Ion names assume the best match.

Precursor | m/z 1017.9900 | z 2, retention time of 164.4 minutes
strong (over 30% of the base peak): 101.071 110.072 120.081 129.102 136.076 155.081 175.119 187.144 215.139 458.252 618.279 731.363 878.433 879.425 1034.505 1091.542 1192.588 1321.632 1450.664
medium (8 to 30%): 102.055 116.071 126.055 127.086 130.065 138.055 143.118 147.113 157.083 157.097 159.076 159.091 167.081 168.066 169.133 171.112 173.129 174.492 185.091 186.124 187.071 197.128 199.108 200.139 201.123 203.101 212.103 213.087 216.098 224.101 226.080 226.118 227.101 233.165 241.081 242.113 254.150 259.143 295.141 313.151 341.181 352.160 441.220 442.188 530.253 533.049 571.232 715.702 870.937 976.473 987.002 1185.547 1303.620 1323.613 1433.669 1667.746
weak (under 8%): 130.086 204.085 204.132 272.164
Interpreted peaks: Imm-Q (101.071), Imm-E (102.055), Imm-F (120.081), int GP-CO (127.086), int GV-CO (129.102), int LG-CO (143.118), int GP (155.081), int GV (157.097), int TG (159.076), Imm-W (159.091), int PS-H2O (167.081), int LG (171.112), y1 (175.119), int PS (185.091), a2 (187.144), b2-H2O (197.128), b2 (215.139), int SQ (216.098), int GPS-H2O (224.101), int GPS (242.113), b3-H2O (254.150), b3 (272.164), int PSQ-H2O (295.141), int PSQ (313.151), y3-NH3 (441.220), y3 (458.252), int PSQEE (571.232), y4 (618.279), y5 (731.363), y6 (878.433), y9 (1091.542), y10 (1192.588), b13 (1303.620), y11 (1321.632), y12 (1450.664)
Best match: TLGPSQEETGGVFLC[+57.0215]PWR with an M+1 precursor
Confidence: 85%
Could also be: none
Modified residues: carbamidomethylation on C15
Share of listed intensity explained: 66%
Cleavages seen: 11 of 17
Measured neutral mass: 2033.965 Da (M+1 peak)

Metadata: organism=Homo sapiens. Conditions of this sample: material: peripheral blood mononuclear cells; treatment: inflammatory stimulation; extract: cytoplasmic protein fraction; method: Q Exactive, shotgun LC-MS/MS. The protease used was trypsin. Fragmentation was done with HCD.